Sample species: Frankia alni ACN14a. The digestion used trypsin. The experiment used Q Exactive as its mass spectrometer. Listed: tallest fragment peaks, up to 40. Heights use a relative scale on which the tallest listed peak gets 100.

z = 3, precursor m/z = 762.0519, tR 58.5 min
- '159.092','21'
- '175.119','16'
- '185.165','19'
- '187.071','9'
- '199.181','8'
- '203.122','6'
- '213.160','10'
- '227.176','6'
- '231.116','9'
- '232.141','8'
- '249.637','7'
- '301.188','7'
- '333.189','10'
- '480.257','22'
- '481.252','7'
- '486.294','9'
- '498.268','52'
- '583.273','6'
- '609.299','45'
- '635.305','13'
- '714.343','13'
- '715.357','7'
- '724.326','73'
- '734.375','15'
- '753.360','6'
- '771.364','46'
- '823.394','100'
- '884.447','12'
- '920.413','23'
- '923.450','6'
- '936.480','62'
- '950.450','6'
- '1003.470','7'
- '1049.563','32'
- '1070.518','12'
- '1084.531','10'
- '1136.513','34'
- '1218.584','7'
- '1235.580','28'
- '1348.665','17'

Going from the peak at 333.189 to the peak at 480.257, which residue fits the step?
The gap is 147.068, which matches phenylalanine (F), residue mass 147.068.

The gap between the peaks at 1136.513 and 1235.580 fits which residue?
The two peaks differ by 99.067; this matches valine (V), residue mass 99.068.

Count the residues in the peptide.
20 residues in total.

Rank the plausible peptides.
DKDYIVTDGEVLIVDEFTGR
Confidence: 99%

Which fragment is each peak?
y1	175.119
int(IV-CO)	185.165
int(GE)	187.071
int(LI-CO)	199.181
int(IV)	213.160
int(LI)	227.176
y2	232.141
y3	333.189
y4	480.257
y5	609.299
b5	635.305
y6	724.326
b6	734.375
y7	823.394
y8	936.480
b8	950.450
y9	1049.563
b10	1136.513
b11	1235.580
b12	1348.665

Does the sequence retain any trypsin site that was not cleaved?
Uncut after K2; total 1.